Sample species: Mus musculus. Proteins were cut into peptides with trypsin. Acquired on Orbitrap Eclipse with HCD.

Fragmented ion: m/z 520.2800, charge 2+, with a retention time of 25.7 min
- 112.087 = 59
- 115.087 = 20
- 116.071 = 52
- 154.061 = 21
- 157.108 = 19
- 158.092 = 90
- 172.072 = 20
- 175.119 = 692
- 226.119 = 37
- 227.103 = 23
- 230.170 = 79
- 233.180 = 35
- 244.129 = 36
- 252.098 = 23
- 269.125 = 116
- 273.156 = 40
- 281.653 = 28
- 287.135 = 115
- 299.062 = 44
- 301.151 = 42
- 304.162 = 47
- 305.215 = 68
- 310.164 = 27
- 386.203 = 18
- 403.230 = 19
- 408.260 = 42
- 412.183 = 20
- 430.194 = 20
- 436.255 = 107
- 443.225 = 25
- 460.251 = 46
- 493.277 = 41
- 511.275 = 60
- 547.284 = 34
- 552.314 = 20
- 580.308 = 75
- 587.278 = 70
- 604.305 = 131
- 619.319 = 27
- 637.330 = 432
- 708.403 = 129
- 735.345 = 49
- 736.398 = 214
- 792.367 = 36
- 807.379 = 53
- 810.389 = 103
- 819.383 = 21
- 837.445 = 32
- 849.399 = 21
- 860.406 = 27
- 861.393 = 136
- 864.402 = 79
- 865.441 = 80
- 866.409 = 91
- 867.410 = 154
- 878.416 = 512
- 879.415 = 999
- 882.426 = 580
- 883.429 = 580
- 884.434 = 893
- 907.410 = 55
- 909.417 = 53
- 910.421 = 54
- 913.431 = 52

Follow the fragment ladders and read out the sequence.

Precursor neutral mass is 1038.545 Da (m/z 520.2800, charge state 2+).

y-ion ladder, read starting at the C-terminus, from H2O plus a proton (19.018):
y1 175.119: +156.101 = R
y2 304.162: +129.043 = E
y3 403.230: +99.068 = V
y4 460.251: +57.021 = G
y5 547.284: +87.033 = S
y6 604.305: +57.021 = G
Gap from the last y ion to MH+: 435.25 = M with the terminal +304.21

Reading from the N-terminal end, the b series starts at a proton (1.007):
b1 436.255: +435.248 = M with the terminal +304.21
b2 493.277: +57.022 = G
b3 580.308: +87.031 = S
b4 637.330: +57.022 = G
b5 736.398: +99.068 = V
b6 865.441: +129.043 = E
Delta mass, final b ion to full peptide (MH+ minus water): 156.10 = R

Match: (tmtpro)-MGSGVER, calculated mass 1038.545 Da.

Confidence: 99%
Fragment matches: 175.12 = y1 | 304.16 = y2 | 403.23 = y3 | 460.25 = y4 | 547.28 = y5 | 604.31 = y6 | 436.26 = b1 | 493.28 = b2 | 580.31 = b3 | 637.33 = b4 | 736.40 = b5 | 865.44 = b6 | 157.11 = y1-18 | 158.09 = y1-17 | 287.14 = y2-17 | 386.20 = y3-17 | 443.23 = y4-17 | 587.28 = y6-17 | 619.32 = b4-18 | 408.26 = a1 | 552.31 = a3 | 708.40 = a5 | 837.45 = a6 | 511.28 = p-18^2 | 226.12 = int. SGV-18 | 244.13 = int. SGV | 301.15 = int. GSGV | 112.09 = immonium R-17 | 305.22 = whole tag